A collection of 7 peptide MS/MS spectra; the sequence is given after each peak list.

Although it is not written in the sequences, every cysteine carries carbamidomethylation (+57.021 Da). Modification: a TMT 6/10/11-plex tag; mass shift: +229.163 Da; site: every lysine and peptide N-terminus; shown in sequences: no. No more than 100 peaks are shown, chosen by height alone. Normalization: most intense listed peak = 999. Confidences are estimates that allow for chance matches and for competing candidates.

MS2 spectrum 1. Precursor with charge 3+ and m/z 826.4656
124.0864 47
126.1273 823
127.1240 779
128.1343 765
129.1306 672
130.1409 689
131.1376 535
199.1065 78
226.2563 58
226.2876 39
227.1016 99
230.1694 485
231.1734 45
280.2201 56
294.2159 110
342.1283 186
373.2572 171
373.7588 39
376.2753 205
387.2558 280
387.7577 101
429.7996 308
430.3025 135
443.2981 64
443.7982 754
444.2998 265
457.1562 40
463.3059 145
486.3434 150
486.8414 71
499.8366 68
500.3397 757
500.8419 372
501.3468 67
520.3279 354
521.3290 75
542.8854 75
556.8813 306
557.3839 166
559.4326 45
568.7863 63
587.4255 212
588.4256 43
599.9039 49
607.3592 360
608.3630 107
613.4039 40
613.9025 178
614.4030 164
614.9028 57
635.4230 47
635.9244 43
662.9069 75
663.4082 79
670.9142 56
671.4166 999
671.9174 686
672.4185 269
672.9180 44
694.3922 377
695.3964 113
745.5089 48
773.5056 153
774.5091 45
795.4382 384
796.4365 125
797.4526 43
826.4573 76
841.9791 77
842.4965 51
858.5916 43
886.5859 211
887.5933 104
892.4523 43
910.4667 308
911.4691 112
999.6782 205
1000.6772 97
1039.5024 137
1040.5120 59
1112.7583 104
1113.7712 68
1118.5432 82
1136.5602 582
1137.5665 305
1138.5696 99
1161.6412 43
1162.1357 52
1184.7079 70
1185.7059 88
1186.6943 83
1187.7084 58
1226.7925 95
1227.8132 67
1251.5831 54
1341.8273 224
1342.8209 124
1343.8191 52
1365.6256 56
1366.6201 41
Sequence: KWLLLNDPEDTSSGSK (confidence 99%)
Matched intensity: 89%
Ion assignments:
ion	m/z
tag reporter	126.1273
tag reporter	127.1240
tag reporter	128.1343
tag reporter	129.1306
tag reporter	130.1409
tag reporter	131.1376
int(PE-CO)	199.1065
int(PE)	227.1016
whole tag	230.1694
whole tag isotope	231.1734
b(1)²⁺	294.2159
int(DPE)	342.1283
y(1)	376.2753
b(2)²⁺	387.2558
b(2)²⁺ isotope	387.7577
b(3)²⁺	443.7982
b(3)²⁺ isotope	444.2998
int(DPED)	457.1562
y(2)	463.3059
b(4)²⁺	500.3397
b(4)²⁺ isotope	500.8419
b(4)²⁺ 2nd isotope	501.3468
y(3)	520.3279
y(3) isotope	521.3290
b(5)²⁺	556.8813
b(5)²⁺ isotope	557.3839
a(1)	559.4326
y(9)²⁺	568.7863
b(1)	587.4255
b(1) isotope	588.4256
y(4)	607.3592
y(4) isotope	608.3630
b(6)²⁺	613.9025
b(6)²⁺ isotope	614.4030
b(6)²⁺ 2nd isotope	614.9028
b(7)-NH3²⁺	662.9069
b(7)-NH3²⁺ isotope	663.4082
b(7)²⁺	671.4166
b(7)²⁺ isotope	671.9174
b(7)²⁺ 2nd isotope	672.4185
b(7)²⁺ 3rd isotope	672.9180
y(5)	694.3922
y(5) isotope	695.3964
a(2)	745.5089
b(2)	773.5056
b(2) isotope	774.5091
y(6)	795.4382
y(6) isotope	796.4365
b(10)²⁺	841.9791
a(3)	858.5916
b(3)	886.5859
b(3) isotope	887.5933
y(7)-H2O	892.4523
y(7)	910.4667
y(7) isotope	911.4691
b(4)	999.6782
b(4) isotope	1000.6772
y(8)	1039.5024
y(8) isotope	1040.5120
b(5)	1112.7583
b(5) isotope	1113.7712
y(9)-H2O	1118.5432
y(9)	1136.5602
y(9) isotope	1137.5665
y(9) 2nd isotope	1138.5696
b(6)	1226.7925
y(10)	1251.5831
b(7)	1341.8273
b(7) isotope	1342.8209
b(7) 2nd isotope	1343.8191
y(11)	1365.6256
y(11) isotope	1366.6201

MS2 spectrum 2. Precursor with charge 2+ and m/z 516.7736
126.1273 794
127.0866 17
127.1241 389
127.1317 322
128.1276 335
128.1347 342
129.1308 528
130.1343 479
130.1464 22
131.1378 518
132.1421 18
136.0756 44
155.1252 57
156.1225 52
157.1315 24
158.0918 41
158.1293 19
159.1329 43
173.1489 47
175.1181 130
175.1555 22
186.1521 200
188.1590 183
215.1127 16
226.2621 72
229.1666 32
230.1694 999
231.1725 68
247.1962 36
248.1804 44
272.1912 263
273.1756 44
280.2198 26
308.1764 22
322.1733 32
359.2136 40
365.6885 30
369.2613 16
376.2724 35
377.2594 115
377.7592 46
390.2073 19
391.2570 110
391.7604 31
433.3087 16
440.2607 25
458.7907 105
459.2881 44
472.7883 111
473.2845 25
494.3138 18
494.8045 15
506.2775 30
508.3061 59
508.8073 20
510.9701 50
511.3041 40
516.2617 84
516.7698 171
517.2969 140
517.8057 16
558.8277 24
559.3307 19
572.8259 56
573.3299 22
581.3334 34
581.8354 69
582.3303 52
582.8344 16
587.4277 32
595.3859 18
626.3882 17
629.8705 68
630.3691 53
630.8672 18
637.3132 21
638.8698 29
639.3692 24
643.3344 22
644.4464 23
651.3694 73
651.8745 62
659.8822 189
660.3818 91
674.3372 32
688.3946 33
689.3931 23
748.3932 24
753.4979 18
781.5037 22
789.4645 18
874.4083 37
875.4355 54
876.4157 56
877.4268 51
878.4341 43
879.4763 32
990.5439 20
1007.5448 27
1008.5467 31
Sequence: EFHSAGR (confidence 90%)
Matched intensity: 58%
Ion assignments:
ion	m/z
tag reporter	126.1273
tag reporter	127.1241
tag reporter	127.1317
tag reporter	128.1276
tag reporter	128.1347
tag reporter	129.1308
tag reporter	130.1343
tag reporter	130.1464
tag reporter	131.1378
tag reporter isotope	132.1421
y(1)-NH3	158.0918
y(1)	175.1181
y(2)-NH3	215.1127
whole tag	230.1694
whole tag isotope	231.1725
b(1)	359.2136
b(4)²⁺	365.6885
y(4)	390.2073
b(2)	506.2775
p²⁺	516.7698
b(3)	643.3344
y(6)	674.3372

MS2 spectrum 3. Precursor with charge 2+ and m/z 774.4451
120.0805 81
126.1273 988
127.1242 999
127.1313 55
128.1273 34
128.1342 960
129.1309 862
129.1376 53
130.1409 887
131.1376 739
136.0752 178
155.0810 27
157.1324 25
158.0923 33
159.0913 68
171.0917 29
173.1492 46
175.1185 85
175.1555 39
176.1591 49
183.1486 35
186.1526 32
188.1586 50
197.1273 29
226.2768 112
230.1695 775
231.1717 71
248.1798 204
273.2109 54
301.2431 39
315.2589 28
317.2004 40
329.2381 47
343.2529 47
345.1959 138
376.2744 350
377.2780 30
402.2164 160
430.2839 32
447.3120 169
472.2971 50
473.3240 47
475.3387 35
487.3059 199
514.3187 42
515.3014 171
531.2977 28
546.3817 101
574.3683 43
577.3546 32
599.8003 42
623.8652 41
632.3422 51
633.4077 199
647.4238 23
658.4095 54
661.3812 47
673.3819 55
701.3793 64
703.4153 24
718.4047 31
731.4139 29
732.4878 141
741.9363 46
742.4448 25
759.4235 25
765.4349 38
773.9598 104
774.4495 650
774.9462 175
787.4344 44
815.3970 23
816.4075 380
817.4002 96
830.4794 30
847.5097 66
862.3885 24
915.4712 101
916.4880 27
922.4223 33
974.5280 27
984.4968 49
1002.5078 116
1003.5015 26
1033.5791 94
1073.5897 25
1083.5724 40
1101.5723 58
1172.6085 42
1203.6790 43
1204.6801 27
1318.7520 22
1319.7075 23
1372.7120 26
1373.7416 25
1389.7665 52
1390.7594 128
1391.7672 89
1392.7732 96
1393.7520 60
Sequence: DGIWDVSVAK (confidence 99%)
Matched intensity: 71%
Ion assignments:
ion	m/z
tag reporter	126.1273
tag reporter	127.1242
tag reporter	127.1313
tag reporter	128.1273
tag reporter	128.1342
tag reporter	129.1309
tag reporter	129.1376
tag reporter	130.1409
tag reporter	131.1376
imm(W)	159.0913
whole tag	230.1695
whole tag isotope	231.1717
a(1)	317.2004
b(1)	345.1959
y(1)	376.2744
y(1) isotope	377.2780
b(2)	402.2164
y(2)-NH3	430.2839
y(2)	447.3120
a(3)	487.3059
b(3)	515.3014
y(3)	546.3817
y(4)	633.4077
a(4)	673.3819
b(4)	701.3793
y(5)	732.4878
p-H2O²⁺	765.4349
b(5)	816.4075
y(6)-NH3	830.4794
y(6)	847.5097
b(6)	915.4712
b(7)-H2O	984.4968
b(7)	1002.5078
y(7)	1033.5791
b(8)-H2O	1083.5724
b(8)	1101.5723
b(9)	1172.6085
y(9)	1203.6790
y(9) isotope	1204.6801

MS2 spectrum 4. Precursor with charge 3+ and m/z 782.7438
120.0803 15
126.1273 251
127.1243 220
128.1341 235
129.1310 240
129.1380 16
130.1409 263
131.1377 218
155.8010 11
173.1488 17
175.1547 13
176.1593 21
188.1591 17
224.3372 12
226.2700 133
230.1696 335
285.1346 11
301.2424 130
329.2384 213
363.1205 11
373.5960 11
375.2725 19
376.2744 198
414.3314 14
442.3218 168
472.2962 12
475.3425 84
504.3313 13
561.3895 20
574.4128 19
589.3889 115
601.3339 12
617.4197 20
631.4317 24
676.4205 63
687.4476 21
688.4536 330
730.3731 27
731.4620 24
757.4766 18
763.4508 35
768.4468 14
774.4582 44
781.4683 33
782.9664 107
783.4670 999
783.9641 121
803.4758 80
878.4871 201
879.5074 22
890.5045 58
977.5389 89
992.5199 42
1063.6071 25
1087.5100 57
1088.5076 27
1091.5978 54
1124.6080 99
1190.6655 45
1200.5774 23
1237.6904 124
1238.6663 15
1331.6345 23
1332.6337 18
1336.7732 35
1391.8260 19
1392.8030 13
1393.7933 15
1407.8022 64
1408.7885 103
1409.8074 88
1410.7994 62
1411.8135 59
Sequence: IEEENQDLMHFNLQK (confidence 90%)
Matched intensity: 35%
Ion assignments:
ion	m/z
imm(F)	120.0803
tag reporter	126.1273
tag reporter	127.1243
tag reporter	128.1341
tag reporter	129.1310
tag reporter	129.1380
tag reporter	130.1409
tag reporter	131.1377
whole tag	230.1696
y(1)	376.2744
b(2)	472.2962
y(2)	504.3313
b(3)	601.3339
y(3)	617.4197
b(4)	730.3731
y(4)	731.4620
b(7)	1087.5100
b(7) isotope	1088.5076
b(8)	1200.5774
b(9)	1331.6345
b(9) isotope	1332.6337

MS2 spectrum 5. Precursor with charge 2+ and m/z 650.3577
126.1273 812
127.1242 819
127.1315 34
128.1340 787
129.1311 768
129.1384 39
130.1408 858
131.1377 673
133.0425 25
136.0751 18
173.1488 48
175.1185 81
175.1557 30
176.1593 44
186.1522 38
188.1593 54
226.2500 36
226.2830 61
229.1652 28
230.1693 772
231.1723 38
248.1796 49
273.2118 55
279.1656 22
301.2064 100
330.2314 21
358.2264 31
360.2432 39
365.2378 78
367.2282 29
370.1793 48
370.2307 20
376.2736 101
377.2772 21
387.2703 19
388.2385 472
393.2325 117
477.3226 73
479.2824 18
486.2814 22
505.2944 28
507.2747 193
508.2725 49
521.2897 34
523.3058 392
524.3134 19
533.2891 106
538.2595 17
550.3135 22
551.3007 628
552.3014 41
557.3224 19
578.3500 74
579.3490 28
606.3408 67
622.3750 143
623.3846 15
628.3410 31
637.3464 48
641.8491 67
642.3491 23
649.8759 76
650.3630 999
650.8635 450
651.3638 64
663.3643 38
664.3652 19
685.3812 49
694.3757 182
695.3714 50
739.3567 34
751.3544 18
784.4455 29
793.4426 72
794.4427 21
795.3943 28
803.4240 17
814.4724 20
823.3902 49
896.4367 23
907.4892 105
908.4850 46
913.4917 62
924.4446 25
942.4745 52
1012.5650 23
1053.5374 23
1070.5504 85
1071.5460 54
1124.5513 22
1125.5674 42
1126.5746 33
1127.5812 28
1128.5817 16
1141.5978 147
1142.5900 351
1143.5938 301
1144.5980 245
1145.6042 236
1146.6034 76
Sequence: YNVGCTK (confidence 99%)
Matched intensity: 63%
Ion assignments:
ion	m/z
tag reporter	126.1273
tag reporter	127.1242
tag reporter	127.1315
tag reporter	128.1340
tag reporter	129.1311
tag reporter	129.1384
tag reporter	130.1408
tag reporter	131.1377
imm(C(cam))	133.0425
imm(Y)	136.0751
whole tag	230.1693
whole tag isotope	231.1723
a(1)	365.2378
y(1)	376.2736
y(1) isotope	377.2772
b(1)	393.2325
y(2)	477.3226
a(2)	479.2824
b(2)	507.2747
a(3)	578.3500
a(3) isotope	579.3490
b(3)	606.3408
y(3)	637.3464
p-NH3²⁺	641.8491
p-NH3²⁺ isotope	642.3491
p²⁺	650.3630
p²⁺ isotope	650.8635
p²⁺ 2nd isotope	651.3638
b(4)	663.3643
b(4) isotope	664.3652
y(4)	694.3757
y(5)	793.4426
y(5) isotope	794.4427
a(5)	795.3943
b(5)	823.3902
y(6)	907.4892
y(6) isotope	908.4850
b(6)	924.4446

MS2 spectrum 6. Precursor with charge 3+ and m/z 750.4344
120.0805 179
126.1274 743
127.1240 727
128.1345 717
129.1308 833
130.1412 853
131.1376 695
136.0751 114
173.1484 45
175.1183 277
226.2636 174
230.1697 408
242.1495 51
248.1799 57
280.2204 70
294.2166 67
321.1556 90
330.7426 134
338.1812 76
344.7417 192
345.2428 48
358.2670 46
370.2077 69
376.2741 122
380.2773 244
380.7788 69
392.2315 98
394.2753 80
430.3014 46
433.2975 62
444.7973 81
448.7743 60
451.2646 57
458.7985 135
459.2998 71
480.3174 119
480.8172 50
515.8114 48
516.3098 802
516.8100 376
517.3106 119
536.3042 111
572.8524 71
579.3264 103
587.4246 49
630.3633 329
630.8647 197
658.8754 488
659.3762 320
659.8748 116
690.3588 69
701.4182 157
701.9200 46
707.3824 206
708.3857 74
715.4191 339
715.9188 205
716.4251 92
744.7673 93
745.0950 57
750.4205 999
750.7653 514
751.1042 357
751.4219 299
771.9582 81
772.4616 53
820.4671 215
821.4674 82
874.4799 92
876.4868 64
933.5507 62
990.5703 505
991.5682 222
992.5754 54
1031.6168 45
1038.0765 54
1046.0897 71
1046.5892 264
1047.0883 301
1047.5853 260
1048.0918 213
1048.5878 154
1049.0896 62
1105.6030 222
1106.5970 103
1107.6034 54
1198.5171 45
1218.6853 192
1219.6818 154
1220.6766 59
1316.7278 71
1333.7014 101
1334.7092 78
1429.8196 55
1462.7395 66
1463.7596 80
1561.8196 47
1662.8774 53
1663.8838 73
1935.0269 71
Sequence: KTVEDLDGLIQQIYR (confidence 99%)
Matched intensity: 69%
Ion assignments:
ion	m/z
tag reporter	126.1274
tag reporter	127.1240
tag reporter	128.1345
tag reporter	129.1308
tag reporter	130.1412
tag reporter	131.1376
imm(Y)	136.0751
y(1)	175.1183
whole tag	230.1697
int(IQ)	242.1495
b(1)²⁺	294.2166
y(2)-NH3	321.1556
y(2)	338.1812
b(2)²⁺	344.7417
b(2)²⁺ isotope	345.2428
int(IQQ)	370.2077
b(3)²⁺	394.2753
y(3)	451.2646
b(4)²⁺	458.7985
b(4)²⁺ isotope	459.2998
b(5)²⁺	516.3098
b(5)²⁺ isotope	516.8100
b(5)²⁺ 2nd isotope	517.3106
b(6)²⁺	572.8524
y(4)	579.3264
b(1)	587.4246
b(7)²⁺	630.3633
b(7)²⁺ isotope	630.8647
b(8)²⁺	658.8754
b(8)²⁺ isotope	659.3762
b(8)²⁺ 2nd isotope	659.8748
y(5)-NH3	690.3588
y(5)	707.3824
y(5) isotope	708.3857
b(9)²⁺	715.4191
b(9)²⁺ isotope	715.9188
b(9)²⁺ 2nd isotope	716.4251
p-NH3³⁺	744.7673
p-NH3³⁺ isotope	745.0950
b(10)²⁺	771.9582
b(10)²⁺ isotope	772.4616
y(6)	820.4671
y(6) isotope	821.4674
y(7)	933.5507
y(8)	990.5703
y(8) isotope	991.5682
y(8) 2nd isotope	992.5754
b(5)	1031.6168
b(14)²⁺	1038.0765
y(9)	1105.6030
y(9) isotope	1106.5970
y(9) 2nd isotope	1107.6034
y(10)	1218.6853
y(10) isotope	1219.6818
y(10) 2nd isotope	1220.6766
b(8)	1316.7278
y(11)	1333.7014
y(11) isotope	1334.7092
b(9)	1429.8196
y(12)	1462.7395
y(13)	1561.8196
y(14)	1662.8774
y(14) isotope	1663.8838

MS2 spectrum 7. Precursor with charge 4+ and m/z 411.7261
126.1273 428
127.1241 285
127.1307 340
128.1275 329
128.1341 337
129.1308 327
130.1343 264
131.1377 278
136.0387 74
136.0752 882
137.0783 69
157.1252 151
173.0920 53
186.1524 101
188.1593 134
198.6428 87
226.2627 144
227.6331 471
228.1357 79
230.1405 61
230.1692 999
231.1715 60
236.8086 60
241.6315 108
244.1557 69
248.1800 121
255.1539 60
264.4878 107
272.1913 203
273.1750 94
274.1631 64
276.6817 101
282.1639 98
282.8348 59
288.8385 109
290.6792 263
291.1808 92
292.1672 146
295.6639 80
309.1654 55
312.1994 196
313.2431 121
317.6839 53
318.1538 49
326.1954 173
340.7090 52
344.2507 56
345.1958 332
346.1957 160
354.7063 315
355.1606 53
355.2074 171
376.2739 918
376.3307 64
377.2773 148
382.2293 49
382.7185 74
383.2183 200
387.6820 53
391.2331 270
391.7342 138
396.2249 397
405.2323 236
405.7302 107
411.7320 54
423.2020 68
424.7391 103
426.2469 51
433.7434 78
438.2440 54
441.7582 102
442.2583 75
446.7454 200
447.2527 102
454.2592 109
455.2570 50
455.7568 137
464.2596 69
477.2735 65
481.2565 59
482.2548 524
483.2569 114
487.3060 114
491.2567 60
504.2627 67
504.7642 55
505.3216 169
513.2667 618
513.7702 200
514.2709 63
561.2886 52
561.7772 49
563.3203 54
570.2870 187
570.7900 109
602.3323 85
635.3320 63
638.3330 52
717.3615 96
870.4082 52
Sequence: RGHAGTTDNEK (confidence 99%)
Matched intensity: 55%
Ion assignments:
ion	m/z
tag reporter	126.1273
tag reporter	127.1241
tag reporter	127.1307
tag reporter	128.1275
tag reporter	128.1341
tag reporter	129.1308
tag reporter	130.1343
tag reporter	131.1377
whole tag	230.1692
whole tag isotope	231.1715
b(5)³⁺	236.8086
y(2)-H2O²⁺	244.1557
b(3)-NH3²⁺	282.1639
b(3)²⁺	290.6792
b(3)²⁺ isotope	291.1808
b(4)-NH3²⁺	317.6839
b(4)²⁺	326.1954
b(5)²⁺	354.7063
b(5)²⁺ isotope	355.2074
y(1)	376.2739
y(1) isotope	377.2773
b(6)-H2O²⁺	396.2249
b(6)²⁺	405.2323
b(6)²⁺ isotope	405.7302
b(7)-H2O²⁺	446.7454
b(7)²⁺	455.7568
y(2)-H2O	487.3060
b(8)-H2O²⁺	504.2627
b(8)-H2O²⁺ isotope	504.7642
y(2)	505.3216
b(8)²⁺	513.2667
b(8)²⁺ isotope	513.7702
b(8)²⁺ 2nd isotope	514.2709
b(9)-H2O²⁺	561.2886
b(9)-NH3²⁺	561.7772
b(3)-NH3	563.3203
b(9)²⁺	570.2870
b(9)²⁺ isotope	570.7900
y(3)-NH3	602.3323
y(4)-NH3	717.3615

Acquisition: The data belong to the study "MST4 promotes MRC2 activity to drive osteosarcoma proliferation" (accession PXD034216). The sample is from Homo sapiens. The sample: strain: SaOS-2; material: osteosarcoma cells; tmt mix: MST4 overexpression and empty vector control, three replicates each. Protease: trypsin. Acquisition: HCD on Orbitrap Fusion.